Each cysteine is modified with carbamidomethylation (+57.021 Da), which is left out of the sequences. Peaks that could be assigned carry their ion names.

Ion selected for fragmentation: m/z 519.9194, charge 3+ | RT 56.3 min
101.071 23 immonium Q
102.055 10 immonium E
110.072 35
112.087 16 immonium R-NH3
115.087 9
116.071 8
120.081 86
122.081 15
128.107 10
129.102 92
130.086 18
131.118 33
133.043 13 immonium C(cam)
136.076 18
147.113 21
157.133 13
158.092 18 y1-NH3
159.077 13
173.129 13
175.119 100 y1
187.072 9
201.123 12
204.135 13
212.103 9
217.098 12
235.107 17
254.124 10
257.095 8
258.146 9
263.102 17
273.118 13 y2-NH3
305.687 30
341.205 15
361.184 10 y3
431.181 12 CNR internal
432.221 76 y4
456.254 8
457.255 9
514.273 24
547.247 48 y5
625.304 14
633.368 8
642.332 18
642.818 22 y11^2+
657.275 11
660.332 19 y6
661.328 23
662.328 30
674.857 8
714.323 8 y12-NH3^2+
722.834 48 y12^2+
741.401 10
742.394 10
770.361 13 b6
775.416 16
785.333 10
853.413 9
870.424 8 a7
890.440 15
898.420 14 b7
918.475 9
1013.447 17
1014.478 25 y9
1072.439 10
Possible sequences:
1) ICNRPEQIDAADR (confidence 0.99)
Mods: only the fixed ones; Chemical formula: C62H104N22O23S; Theoretical neutral mass: 1556.7365 Da; Precursor error: -0.1 ppm; Matched intensity: 38%; Cleavages seen: 9 of 12; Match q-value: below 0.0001; From protein: Imidazole glycerol phosphate synthase subunit HisH (hisH, Q7WDY1); Protein positions: 32-44; Organism: Bordetella bronchiseptica; Neutral mass: 1556.736 Da; Order not shown by the fragments: N3-R4, P5-E6, A11-D12

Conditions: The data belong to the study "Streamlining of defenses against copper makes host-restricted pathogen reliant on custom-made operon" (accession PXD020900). The sample analysed here came from Bordetella bronchiseptica. Recorded for this sample: material: cells; medium: Stainer-Scholte medium. Digested with trypsin. The mass spectrometer used for acquisition was Q Exactive.